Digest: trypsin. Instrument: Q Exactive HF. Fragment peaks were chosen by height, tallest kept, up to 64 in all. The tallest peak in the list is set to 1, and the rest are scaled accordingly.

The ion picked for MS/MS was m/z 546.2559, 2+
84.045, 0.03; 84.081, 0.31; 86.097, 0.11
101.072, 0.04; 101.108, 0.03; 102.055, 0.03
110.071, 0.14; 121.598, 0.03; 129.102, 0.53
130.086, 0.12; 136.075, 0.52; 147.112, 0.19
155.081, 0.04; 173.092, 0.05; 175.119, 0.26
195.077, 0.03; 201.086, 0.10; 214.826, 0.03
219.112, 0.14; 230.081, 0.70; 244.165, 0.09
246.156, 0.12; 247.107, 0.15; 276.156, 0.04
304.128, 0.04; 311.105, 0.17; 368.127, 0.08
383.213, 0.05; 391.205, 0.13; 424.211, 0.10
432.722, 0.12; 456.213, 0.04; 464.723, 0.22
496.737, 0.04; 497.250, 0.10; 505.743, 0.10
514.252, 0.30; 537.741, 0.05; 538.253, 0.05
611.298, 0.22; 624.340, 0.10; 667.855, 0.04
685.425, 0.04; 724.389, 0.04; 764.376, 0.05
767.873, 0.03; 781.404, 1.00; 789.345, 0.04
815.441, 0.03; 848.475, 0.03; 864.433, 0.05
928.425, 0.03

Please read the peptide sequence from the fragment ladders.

With m/z 546.2559 and charge 2+, the precursor has a neutral mass of 1090.497 Da.

The y ladder begins at 19.018 (water plus a proton) and is read from the C-terminus:
y1 175.119: +156.101 = R
y2 246.156: +71.037 = A
y3 383.213: +137.057 = H
y5 611.298: +228.085 = a gap that fits M + P, or N + N (order open)
y6 724.389: +113.091 = L/I
y7 781.404: +57.015 = G
Whole peptide (MH+) minus the last y ion: 310.10 = a gap that fits M(+15.99) + Y (order open)

b ions, from the N-terminus, starting at a proton (1.007):
b2 311.105: +310.098 = a gap that fits M(+15.99) + Y (order open)
b3 368.127: +57.022 = G

Sequence with mass gaps: <310.098>GL<228.085>HAR. L = Leu or Ile.

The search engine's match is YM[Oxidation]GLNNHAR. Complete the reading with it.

Gap 310.098 -> YM[Oxidation] (310.099)
Gap 228.085 -> NN (228.086)
Calculated mass 1090.498 Da; observed 1090.497 Da.

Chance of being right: 99%
Peak identities:
L/I immonium	86.097
H immonium	110.071
Y immonium	136.075
y1	175.119
y2	246.156
b2-CH4SO	247.107
b3-CH4SO	304.128
b2	311.105
b3	368.127
y3	383.213
y7^2	391.205
y8-CH4SO^2	432.722
y8-NH3^2	456.213
y8^2	464.723
prec-CH4SO^2	514.252
prec-NH3^2	537.741
y5	611.298
y6	724.389
y7-NH3	764.376
y7	781.404